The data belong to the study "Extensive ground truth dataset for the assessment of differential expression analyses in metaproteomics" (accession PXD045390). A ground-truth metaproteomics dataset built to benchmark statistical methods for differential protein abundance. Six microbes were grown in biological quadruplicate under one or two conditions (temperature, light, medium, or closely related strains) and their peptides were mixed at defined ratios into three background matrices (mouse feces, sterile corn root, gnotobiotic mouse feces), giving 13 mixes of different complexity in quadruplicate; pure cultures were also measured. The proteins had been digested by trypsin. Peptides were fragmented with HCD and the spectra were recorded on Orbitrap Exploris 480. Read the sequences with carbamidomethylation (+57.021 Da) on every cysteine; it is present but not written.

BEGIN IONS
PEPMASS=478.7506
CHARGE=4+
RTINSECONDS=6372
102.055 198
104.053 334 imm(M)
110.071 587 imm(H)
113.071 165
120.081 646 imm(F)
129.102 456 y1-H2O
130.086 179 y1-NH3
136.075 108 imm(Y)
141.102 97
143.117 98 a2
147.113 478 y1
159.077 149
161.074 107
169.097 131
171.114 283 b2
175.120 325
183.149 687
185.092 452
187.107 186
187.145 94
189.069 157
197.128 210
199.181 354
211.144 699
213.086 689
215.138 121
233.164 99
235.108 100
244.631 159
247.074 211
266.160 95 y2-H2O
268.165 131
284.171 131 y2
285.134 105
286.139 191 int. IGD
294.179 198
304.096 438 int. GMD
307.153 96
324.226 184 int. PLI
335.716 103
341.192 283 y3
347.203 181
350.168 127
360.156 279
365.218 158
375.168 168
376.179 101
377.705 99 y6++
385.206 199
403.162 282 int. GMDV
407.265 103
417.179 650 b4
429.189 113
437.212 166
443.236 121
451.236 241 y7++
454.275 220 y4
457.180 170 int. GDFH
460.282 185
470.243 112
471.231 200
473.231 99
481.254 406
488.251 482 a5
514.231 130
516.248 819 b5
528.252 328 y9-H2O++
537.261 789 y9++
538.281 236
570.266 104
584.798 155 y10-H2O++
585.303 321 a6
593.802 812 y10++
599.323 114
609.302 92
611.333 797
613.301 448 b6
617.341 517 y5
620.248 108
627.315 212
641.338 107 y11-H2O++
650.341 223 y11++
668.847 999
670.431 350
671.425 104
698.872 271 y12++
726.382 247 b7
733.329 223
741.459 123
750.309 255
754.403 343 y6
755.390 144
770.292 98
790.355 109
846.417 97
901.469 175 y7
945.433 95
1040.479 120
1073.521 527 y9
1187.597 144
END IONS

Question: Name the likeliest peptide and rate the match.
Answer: {"LGMDVPLIGDFHYIGHK": "99%"}

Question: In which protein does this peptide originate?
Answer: 4-hydroxy-3-methylbut-2-en-1-yl diphosphate synthase (flavodoxin) (ispG, Q1MAC5, Rhizobium johnstonii), residues 85 to 101; it is shared, with other genes numbering 1.

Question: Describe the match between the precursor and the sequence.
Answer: Using the theoretical m/z of 478.7501, one obtains an error of +1.0 ppm.

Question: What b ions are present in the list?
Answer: b2, b4, b5, b6 and b7.